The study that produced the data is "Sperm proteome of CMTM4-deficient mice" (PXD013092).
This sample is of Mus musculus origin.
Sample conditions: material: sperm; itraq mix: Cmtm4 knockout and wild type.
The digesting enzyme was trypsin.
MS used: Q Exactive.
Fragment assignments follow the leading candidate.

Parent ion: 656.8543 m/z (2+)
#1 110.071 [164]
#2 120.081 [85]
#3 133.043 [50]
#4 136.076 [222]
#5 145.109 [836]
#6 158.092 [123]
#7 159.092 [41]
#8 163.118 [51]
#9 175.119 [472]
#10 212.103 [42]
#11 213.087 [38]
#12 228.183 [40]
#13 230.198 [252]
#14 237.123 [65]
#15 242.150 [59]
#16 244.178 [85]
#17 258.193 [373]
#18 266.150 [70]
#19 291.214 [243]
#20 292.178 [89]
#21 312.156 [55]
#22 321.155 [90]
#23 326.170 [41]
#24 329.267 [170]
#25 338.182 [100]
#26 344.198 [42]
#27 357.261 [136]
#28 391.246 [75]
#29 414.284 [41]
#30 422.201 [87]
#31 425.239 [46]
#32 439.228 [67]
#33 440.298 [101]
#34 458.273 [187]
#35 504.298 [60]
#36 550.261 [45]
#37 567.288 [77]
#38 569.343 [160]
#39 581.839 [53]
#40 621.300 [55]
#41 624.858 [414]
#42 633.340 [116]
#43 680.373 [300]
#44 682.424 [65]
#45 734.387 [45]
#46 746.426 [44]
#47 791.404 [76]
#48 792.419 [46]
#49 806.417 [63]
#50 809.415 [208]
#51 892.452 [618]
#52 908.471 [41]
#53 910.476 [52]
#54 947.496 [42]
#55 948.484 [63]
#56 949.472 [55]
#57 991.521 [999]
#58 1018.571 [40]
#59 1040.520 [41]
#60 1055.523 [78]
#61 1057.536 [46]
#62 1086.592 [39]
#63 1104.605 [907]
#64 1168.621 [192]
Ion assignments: y1 (175.119); y2 (338.182); y3 (439.228); y4 (567.288); y5 (680.373); y6 (809.415); y8 (1055.523); b1 (258.193); b2 (357.261); b3 (504.298); b4 (633.340); b5 (746.426); y1-NH3 (158.092); y2-NH3 (321.155); y3-NH3 (422.201); y4-NH3 (550.261); y6-H2O (791.404); y7-CH4SO (892.452); y8-CH4SO (991.521); b3-CH4SO (440.298); b4-CH4SO (569.343); b5-CH4SO (682.424); a1 (230.198); a2 (329.267); prec-CH4SO 2+ (624.858); immonium Y (136.076); cleaved tag (145.109)
Proposed sequence: [iTRAQ4plex]-IVM[Oxidation]ELQTYR
Estimated confidence: 99%
Mods: an iTRAQ 4-plex tag on the N-terminus and oxidation on M3
Backbone bonds with an ion: 8 of 8
Species: Mus musculus
Termini: one end was not made by the enzyme
Order taken from the database: none